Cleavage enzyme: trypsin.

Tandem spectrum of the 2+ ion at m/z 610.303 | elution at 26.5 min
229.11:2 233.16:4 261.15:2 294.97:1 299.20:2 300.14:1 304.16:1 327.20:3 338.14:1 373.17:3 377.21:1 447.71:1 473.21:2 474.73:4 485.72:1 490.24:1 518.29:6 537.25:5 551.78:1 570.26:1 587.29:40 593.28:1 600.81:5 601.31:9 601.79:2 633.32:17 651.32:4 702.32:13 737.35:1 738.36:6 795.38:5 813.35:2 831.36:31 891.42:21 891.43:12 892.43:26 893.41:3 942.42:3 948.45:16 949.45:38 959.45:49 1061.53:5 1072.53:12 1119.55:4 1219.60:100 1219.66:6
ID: FLKEDPWER
Posterior probability: 0.99
Formula: C57H82N14O16
Matched intensity: 63%
Backbone bonds with an ion: 7 of 8
Order not fixed by the main ion series: E8-R9
Peak annotations: 1219.60 (precursor), 959.45 (y7), 587.29 (y4), 831.36 (y6), 633.32 (b5), 702.32 (y5), 1072.53 (y8), 601.31 (precursor-H2O++), 518.29 (b4), 233.16 (a2), 373.17 (internal-KED), 942.42 (y7-NH3), 261.15 (b2), 601.79 (precursor-NH3++), 473.21 (y3-NH3), 813.35 (y6-H2O), 490.24 (y3), 304.16 (y2), 570.26 (y4-NH3)
Likely interfering peptide: VGIGPGSIC(+57.02)TTR, 2+, precursor 609.31. Ions: 327.20 (b4), 377.21 (y3), 891.42 (y8), 948.45 (y9), 1061.53 (y10)